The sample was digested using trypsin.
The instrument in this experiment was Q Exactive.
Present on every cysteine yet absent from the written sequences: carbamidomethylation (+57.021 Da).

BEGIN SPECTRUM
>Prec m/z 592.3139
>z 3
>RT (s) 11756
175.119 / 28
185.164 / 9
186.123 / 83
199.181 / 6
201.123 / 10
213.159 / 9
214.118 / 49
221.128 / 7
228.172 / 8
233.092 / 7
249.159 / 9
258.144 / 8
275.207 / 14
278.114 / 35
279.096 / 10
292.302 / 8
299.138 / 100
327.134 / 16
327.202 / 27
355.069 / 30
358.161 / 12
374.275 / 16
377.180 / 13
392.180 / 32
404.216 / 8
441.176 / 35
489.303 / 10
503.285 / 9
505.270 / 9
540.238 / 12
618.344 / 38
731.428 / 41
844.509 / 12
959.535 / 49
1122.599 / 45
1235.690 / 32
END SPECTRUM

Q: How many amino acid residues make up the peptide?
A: Residues: 14.

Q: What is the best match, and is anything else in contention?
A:
* YYNVIYDIIEDVKK, confident, 99%

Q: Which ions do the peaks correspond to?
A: 185.16: int VI-CO; 186.12: int NV-CO; 213.16: int VI; 214.12: int NV; 275.21: y2; 278.11: int YN; 279.10: int YD; 299.14: a2; 327.13: b2; 327.20: int NVI; 358.16: int IED; 374.28: y3; 377.18: int YNV; 392.18: int IYD; 441.18: b3; 489.30: y4; 540.24: b4; 618.34: y5; 731.43: y6; 844.51: y7; 959.54: y8; 1122.60: y9; 1235.69: y10